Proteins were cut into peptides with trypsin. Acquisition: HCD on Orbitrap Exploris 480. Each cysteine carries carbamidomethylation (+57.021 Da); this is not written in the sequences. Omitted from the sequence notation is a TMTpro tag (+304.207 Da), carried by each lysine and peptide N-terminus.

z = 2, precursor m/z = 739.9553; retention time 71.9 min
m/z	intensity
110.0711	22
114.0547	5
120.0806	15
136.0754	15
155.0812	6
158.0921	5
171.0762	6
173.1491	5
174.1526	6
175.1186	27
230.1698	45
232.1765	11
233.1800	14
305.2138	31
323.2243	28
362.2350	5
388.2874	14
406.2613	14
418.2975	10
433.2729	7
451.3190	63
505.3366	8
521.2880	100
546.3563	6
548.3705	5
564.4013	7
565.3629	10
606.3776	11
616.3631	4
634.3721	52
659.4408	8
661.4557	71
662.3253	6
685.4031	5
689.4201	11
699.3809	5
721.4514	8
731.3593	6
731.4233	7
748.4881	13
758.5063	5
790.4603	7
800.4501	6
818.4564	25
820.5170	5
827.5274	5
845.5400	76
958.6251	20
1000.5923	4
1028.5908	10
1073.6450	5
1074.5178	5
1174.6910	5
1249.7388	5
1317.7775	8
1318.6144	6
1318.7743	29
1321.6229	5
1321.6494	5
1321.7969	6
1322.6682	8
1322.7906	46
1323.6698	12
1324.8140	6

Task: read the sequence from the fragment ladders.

The neutral mass calculated from the precursor m/z 739.9553 and charge 2+ is 1477.896 Da.

y ions read from the C-terminal end; the starting point is water plus a proton (19.018):
y1 451.3190: +432.3012 = K(+304.21)
y2 564.4013: +113.0823 = L/I
y3 661.4557: +97.0544 = P
y4 748.4881: +87.0324 = S
y5 845.5400: +97.0519 = P
y6 958.6251: +113.0851 = L/I
y7 1073.6450: +115.0199 = D
From the last y ion up to MH+: 405.26 = T with the terminal +304.21

b series from the N-terminal end, starting value H+ (1.007):
b1 406.2613: +405.2540 = T with the terminal +304.21
b2 521.2880: +115.0267 = D
b3 634.3721: +113.0841 = L/I
b4 731.4233: +97.0512 = P
b5 818.4564: +87.0331 = S
b7 1028.5908: +210.1344 = a gap, perhaps L/I + P
What is left from the last b ion to MH+ less water: 432.30 = K(+304.21)

TDLPSPLK matches; calculated mass 1477.900 Da. These steps cannot tell L from I.

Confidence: 0.99
Annotated peaks: cleaved tag = 305.21, b1 = 406.26, y1 = 451.32, b2 = 521.29, y2 = 564.40, a3 = 606.38, b3-H2O = 616.36, b3 = 634.37, y3 = 661.46, b4 = 731.42, y4 = 748.49, a5 = 790.46, b5-H2O = 800.45, b5 = 818.46, y5-H2O = 827.53, y5 = 845.54, y6 = 958.63, a7 = 1000.59, b7 = 1028.59, y7 = 1073.65